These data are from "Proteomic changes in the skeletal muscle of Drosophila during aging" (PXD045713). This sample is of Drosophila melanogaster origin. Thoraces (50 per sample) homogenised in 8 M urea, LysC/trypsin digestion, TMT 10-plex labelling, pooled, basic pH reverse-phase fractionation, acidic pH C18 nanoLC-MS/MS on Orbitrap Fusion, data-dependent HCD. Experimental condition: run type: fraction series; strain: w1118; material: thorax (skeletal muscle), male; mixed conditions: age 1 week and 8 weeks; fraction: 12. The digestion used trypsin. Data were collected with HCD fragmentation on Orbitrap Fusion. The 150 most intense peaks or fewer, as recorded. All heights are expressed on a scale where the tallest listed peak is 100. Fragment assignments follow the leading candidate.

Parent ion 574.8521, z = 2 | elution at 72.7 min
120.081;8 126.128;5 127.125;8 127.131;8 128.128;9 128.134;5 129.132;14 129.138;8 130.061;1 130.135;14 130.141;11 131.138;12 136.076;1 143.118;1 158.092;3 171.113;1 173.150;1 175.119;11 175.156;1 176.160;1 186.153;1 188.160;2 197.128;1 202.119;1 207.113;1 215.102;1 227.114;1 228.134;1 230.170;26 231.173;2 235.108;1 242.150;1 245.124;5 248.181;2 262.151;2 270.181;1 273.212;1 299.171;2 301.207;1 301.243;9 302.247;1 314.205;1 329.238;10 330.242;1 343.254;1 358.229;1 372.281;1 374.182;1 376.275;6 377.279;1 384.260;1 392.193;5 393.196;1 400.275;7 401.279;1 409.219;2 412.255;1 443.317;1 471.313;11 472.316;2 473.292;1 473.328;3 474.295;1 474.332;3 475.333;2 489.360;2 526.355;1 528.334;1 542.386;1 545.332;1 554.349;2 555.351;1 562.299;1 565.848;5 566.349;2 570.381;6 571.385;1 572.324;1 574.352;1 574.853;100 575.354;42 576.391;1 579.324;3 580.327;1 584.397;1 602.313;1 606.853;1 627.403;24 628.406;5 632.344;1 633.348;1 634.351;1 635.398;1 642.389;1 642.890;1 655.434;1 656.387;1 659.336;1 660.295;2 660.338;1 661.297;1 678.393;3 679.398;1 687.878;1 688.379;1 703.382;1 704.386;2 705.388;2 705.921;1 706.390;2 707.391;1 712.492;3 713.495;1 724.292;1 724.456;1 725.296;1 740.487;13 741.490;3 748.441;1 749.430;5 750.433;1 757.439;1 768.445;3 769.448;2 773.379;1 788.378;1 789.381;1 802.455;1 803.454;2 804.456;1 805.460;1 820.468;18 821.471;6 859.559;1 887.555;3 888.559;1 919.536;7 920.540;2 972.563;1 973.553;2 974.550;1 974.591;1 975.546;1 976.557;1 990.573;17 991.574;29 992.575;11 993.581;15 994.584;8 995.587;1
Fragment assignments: 175.119 y1; 262.151 y2; 409.219 y3; 579.324 y5; 678.393 y6; 749.430 y7; 820.468 y8; 329.238 b1; 400.275 b2; 471.313 b3; 570.381 b4; 627.403 b5; 740.487 b6; 887.555 b7; 974.591 b8; 158.092 y1-17; 245.124 y2-17; 392.193 y3-17; 562.299 y5-17; 802.455 y8-18; 301.243 a1; 372.281 a2; 443.317 a3; 542.386 a4; 712.492 a6; 859.559 a7; 565.848 precursor-18^2; 574.853 precursor^2; 143.118 int AV-28; 171.113 int AV; 207.113 int FS-28; 228.134 int AVG; 235.108 int FS; 242.150 int AAV; 270.181 int VGI; 299.171 int AAVG; 120.081 imm F; 230.170 tag ion; 126.128 reporter ion; 127.125 reporter ion; 127.131 reporter ion; 128.128 reporter ion; 128.134 reporter ion; 129.132 reporter ion; 129.138 reporter ion; 130.135 reporter ion; 130.141 reporter ion; 131.138 reporter ion; 231.173 tag ion isotope; 302.247 a1 isotope; 330.242 b1 isotope; 393.196 y3-17 isotope; 401.279 b2 isotope; 472.316 b3 isotope; 566.349 precursor-18^2 isotope; 571.385 b4 isotope; 575.354 precursor^2 isotope; 580.327 y5 isotope; 628.406 b5 isotope; 679.398 y6 isotope; 713.495 a6 isotope; 741.490 b6 isotope; 750.433 y7 isotope; 821.471 y8 isotope; 888.559 b7 isotope
Match: [TMT6plex]-VAAVGIFSR - 0.99
Molecular formula: C50[13C]4H90N13[15N]O13
Monoisotopic mass: 1147.6916 Da
Precursor mass error: -1.7 ppm
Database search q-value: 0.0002
Organism: Drosophila melanogaster
Residues the ladder does not order: none